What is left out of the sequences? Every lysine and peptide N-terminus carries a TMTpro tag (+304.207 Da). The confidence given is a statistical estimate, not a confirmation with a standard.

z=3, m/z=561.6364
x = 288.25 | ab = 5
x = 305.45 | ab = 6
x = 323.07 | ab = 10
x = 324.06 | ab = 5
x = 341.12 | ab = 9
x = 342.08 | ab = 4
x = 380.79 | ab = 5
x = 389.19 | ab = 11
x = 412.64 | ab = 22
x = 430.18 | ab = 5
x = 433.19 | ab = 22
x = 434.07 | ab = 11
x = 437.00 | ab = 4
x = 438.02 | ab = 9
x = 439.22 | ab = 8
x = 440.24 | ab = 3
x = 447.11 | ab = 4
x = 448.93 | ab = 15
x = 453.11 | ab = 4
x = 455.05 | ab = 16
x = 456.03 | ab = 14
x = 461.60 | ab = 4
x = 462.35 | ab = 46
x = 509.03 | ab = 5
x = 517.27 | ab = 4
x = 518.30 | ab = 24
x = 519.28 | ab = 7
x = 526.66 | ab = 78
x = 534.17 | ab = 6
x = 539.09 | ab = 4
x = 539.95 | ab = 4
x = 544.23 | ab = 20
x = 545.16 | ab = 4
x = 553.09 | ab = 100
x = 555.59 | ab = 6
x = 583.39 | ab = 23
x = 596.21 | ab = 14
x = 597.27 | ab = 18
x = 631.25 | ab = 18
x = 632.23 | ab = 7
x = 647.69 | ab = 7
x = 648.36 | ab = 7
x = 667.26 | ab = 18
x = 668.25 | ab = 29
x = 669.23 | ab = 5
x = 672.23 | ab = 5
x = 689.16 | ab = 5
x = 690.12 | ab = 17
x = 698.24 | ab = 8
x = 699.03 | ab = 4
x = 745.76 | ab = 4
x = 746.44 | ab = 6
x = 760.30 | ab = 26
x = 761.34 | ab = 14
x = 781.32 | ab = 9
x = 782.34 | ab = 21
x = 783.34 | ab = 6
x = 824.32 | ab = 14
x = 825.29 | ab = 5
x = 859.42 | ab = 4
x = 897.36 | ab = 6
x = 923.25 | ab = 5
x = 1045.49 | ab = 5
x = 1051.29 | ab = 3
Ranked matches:
#1 M[Oxidation]SVDAVEIETLR: 90%
Modified residues: oxidation on M1 | Calculated monoisotopic mass: 1681.8881 Da | Mass error: -0.4 ppm | Explained intensity: 40% | Cleavages seen: 7 of 11 | Source protein: General transcription factor II-I (Gtf2i, Q9ESZ8) | Location: 102-113 | Species: Mus musculus | Residues whose order the peaks leave open: M1-V3, D4-A5, L11-R12
Labelled peaks: y2 = 288.25 | y3 = 389.19 | y4 = 518.30 | y5 = 631.25 | y6 = 760.30 | y6^2 = 380.79 | y7 = 859.42 | y7^2 = 430.18 | y9 = 1045.49 | b5 = 824.32 | b5^2 = 412.64 | b6^2 = 462.35 | b7^2 = 526.66 | b8^2 = 583.39 | b10^2 = 698.24 | y4 13C = 519.28 | y5 13C = 632.23 | y6 13C = 761.34 | b5 13C = 825.29

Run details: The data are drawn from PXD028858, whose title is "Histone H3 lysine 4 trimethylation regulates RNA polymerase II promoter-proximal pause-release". The sample was taken from Mus musculus. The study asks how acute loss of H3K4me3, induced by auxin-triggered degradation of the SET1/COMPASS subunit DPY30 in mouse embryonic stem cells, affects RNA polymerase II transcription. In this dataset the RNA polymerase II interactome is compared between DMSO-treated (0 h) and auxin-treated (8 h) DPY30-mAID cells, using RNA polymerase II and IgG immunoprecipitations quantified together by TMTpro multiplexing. Recorded for this sample: strain: E14 embryonic stem cells, DPY30-mAID; material: cells; extract: immunoprecipitate; mixed conditions: vehicle (DMSO) 0 h and auxin 8 h; anti-RNA polymerase II and IgG control pull-downs. The peptides come from proteins digested with trypsin. The instrument in this experiment was Orbitrap Fusion Lumos; ions were fragmented by CID. MS2 resolution: low (0.5 m/z tolerance).